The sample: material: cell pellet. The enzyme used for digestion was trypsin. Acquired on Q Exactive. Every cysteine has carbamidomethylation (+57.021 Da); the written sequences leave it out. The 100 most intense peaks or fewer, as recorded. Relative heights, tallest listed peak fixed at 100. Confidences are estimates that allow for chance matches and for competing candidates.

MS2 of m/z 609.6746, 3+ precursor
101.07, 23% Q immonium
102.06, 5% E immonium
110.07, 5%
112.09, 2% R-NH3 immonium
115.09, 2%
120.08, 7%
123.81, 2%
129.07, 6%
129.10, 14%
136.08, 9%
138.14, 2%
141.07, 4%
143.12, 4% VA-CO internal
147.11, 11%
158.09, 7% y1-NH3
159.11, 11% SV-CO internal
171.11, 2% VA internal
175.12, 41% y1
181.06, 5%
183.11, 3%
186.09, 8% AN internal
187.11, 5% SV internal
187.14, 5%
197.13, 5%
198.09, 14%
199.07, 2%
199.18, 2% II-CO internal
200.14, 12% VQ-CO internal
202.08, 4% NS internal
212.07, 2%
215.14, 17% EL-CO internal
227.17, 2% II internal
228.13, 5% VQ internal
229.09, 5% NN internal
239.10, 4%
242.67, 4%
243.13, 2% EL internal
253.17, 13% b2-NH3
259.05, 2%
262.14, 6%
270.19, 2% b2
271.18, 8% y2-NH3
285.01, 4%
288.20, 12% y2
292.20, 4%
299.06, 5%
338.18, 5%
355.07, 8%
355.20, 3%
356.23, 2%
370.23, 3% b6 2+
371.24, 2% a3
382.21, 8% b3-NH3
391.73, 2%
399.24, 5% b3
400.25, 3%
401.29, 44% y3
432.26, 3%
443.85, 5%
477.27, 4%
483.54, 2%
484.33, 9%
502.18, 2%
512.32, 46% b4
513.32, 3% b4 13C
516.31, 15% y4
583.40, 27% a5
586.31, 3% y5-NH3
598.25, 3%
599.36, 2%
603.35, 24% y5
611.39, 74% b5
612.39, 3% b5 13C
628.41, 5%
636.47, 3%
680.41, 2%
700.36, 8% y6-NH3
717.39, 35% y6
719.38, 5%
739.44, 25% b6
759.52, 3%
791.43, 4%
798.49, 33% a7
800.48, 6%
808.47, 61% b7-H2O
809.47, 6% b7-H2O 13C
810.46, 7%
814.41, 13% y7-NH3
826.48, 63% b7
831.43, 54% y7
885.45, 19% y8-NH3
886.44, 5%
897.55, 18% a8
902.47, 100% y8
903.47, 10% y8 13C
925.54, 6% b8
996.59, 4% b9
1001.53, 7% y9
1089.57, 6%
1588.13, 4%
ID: IRELVQSVANNSDIIR
Reliability: 99%
Other possibilities: none in contention
Modified residues: none
Chemical formula: C77H135N25O26
Matched intensity: 80%
Backbone bonds with an ion: 14 of 15
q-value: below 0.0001
Protein match: HAMP domain protein (TPHV1_140040, A0A0B7GU88)
Precursor neutral mass: 1826.002 Da